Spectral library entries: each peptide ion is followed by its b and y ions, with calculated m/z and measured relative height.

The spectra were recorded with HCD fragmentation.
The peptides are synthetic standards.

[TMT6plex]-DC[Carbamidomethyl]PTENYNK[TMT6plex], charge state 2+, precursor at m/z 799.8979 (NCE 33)
345.197 100 b1
376.276 38 y1
490.319 36 y2
505.228 84 b2
547.788 5 y7^2+
602.281 6 b3
627.803 15 y8^2+
653.382 25 y3
703.328 11 b4
767.425 54 y4
832.371 40 b5
896.468 15 y5
946.414 26 b6
1094.568 73 y7
1109.477 17 b7
1223.520 18 b8
1254.599 29 y8

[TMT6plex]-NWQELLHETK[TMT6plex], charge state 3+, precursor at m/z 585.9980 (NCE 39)
344.213 18 b1
372.216 60 y4^2+
376.276 33 y1
428.758 5 y5^2+
477.323 95 y2
485.300 2 y6^2+
530.292 22 b2
575.814 7 b7^2+
606.366 100 y3
640.335 6 b8^2+
658.351 32 b3
690.859 1 b9^2+
743.425 51 y4
787.394 100 b4
856.509 12 y5
900.478 64 b5
969.593 3 y6
1013.562 47 b6
1098.636 1 y7

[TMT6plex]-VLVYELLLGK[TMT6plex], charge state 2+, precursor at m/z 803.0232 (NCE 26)
329.239 50 b1
376.276 30 y1
433.297 100 y2
442.323 35 b2
541.391 65 b3
546.381 54 y3
659.465 34 y4
704.454 22 b4
772.549 26 y5
833.497 36 b5
901.592 26 y6
946.581 39 b6
1059.665 60 b7
1064.655 61 y7
1163.724 25 y8
1172.749 58 b8
1229.771 17 b9
1276.808 41 y9

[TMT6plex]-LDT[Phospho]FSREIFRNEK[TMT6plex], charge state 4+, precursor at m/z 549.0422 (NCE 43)
343.254 48 b1
376.276 91 y1
388.235 10 y4^2+
458.281 100 b2
461.769 32 y5^2+
469.935 13 y9^3+
505.318 41 y2
518.311 44 y6^2+
518.958 23 y10^3+
582.832 66 y7^2+
619.361 44 y3
868.440 14 y11^2+

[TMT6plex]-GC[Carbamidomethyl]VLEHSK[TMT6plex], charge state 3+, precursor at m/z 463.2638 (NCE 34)
287.192 2 b1
300.687 10 y3^2+
376.276 32 y1
447.222 21 b2
463.308 100 y2
546.291 27 b3
600.367 13 y3
659.375 18 b4
729.409 6 y4
788.417 20 b5

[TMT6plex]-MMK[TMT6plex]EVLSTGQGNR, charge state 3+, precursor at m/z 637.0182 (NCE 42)
175.119 66 y1
289.162 3 y2
346.183 11 y3
361.211 43 b1
425.258 20 b3^2+
474.242 3 y4
489.779 100 b4^2+
492.251 17 b2
531.263 19 y5
539.314 61 b5^2+
595.856 34 b6^2+
632.311 21 y6
639.372 21 b7^2+
689.896 7 b8^2+
709.402 11 y11^2+
718.406 12 b9^2+
719.343 33 y7
774.922 13 y12^2+
782.436 6 b10^2+
810.946 3 b11^2+
832.427 32 y8
867.968 14 b12^2+
931.496 17 y9
978.552 6 b4
1060.538 16 y10

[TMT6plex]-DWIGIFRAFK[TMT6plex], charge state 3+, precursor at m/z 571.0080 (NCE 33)
345.197 49 b1
376.276 73 y1
449.279 4 y5^2+
523.344 49 y2
531.276 16 b2
534.332 14 y7^2+
559.321 61 b7^2+
590.874 25 y8^2+
594.381 73 y3
594.840 8 b8^2+
644.361 16 b3
668.374 8 b9^2+
683.914 100 y9^2+
701.382 46 b4
814.466 41 b5
961.534 8 b6